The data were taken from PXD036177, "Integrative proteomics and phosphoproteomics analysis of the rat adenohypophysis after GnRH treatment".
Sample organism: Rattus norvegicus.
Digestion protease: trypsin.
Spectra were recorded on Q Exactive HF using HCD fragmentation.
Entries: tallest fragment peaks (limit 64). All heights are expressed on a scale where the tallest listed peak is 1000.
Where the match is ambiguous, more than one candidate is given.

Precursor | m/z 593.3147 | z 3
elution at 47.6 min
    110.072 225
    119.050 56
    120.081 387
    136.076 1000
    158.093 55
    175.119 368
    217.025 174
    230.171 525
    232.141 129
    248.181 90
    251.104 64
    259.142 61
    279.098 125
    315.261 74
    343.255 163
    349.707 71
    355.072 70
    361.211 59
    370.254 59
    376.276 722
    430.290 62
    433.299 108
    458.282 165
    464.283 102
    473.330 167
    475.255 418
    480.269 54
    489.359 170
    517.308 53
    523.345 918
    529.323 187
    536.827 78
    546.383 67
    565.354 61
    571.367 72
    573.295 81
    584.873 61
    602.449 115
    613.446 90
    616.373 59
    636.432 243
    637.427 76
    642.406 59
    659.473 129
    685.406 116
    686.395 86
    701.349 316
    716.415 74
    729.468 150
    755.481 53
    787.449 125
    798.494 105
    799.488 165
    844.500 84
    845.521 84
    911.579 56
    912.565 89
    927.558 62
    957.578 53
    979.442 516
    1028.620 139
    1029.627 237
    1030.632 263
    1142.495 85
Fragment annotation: y1 376.276 | y2 523.345 | y3 636.432 | y4 799.488 | b1 361.211 | b2 475.255 | b4 701.349 | b6 979.442 | b7 1142.495 | internal YD-CO 251.104 | internal YD 279.098 | immonium F 120.081 | immonium Y 136.076 | whole tag 230.171
Putative IDs:
  [+229.1629]-MNPEYDYLFK[+229.1629] - 99%
PTMs: a TMT 6/10/11-plex tag on the N-terminus and a TMT 6/10/11-plex tag on K10
Molecular formula: C78[13C]8H126N14[15N]2O22S
Precursor mass error: +3.4 ppm
Share of listed intensity explained: 51%
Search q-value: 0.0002
Precursor neutral mass: 1776.922 Da
Stretches of unproven order: P3-E4, Y5-D6